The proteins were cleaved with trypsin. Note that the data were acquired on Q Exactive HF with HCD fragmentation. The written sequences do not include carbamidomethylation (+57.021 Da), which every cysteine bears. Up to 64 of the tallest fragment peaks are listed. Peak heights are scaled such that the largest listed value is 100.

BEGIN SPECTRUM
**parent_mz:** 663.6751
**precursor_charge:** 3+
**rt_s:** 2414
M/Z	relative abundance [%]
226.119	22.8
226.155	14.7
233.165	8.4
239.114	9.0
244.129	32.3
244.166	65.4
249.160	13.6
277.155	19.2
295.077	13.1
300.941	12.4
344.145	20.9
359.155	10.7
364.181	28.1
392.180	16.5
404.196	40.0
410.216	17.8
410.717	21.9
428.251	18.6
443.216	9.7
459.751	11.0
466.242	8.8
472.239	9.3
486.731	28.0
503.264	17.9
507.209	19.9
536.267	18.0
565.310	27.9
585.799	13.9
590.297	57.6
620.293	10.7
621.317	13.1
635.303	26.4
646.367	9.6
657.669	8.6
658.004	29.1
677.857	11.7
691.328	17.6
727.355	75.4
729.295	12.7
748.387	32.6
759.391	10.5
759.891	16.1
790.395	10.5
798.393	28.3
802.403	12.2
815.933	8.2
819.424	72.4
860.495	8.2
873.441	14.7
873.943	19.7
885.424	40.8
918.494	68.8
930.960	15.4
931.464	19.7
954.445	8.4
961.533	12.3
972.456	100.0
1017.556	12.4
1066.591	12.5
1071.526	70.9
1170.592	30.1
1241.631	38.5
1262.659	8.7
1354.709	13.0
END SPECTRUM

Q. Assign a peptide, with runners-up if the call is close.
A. KN(deam)DIYIAVVSSAHSVCPK
Chance of being right: 0.95

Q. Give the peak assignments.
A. b2-H2O (226.12) | y2-H2O (226.16) | b2 (244.13) | y2 (244.17) | IY-CO internal (249.16) | IY internal (277.16) | N(deam)DI internal (344.15) | b3 (359.16) | y6++ (364.18) | DIY internal (392.18) | y3 (404.20) | b7++ (410.22) | y8++ (443.22) | b8++ (459.75) | b4 (472.24) | y9++ (486.73) | y4 (503.26) | N(deam)DIY internal (507.21) | y10++ (536.27) | y11++ (585.80) | y5 (590.30) | y12++ (621.32) | b5 (635.30) | prec-H2O+++ (657.67) | prec-NH3+++ (658.00) | y13++ (677.86) | y6 (727.36) | b6 (748.39) | y14++ (759.39) | y14++ 13C (759.89) | y7 (798.39) | b7-NH3 (802.40) | y15++ (815.93) | b7 (819.42) | y8 (885.42) | b8 (918.49) | y17++ (930.96) | y17++ 13C (931.46) | y9-H2O (954.45) | y9 (972.46) | b9 (1017.56) | y10 (1071.53) | y11 (1170.59) | y12 (1241.63) | b12 (1262.66) | y13 (1354.71)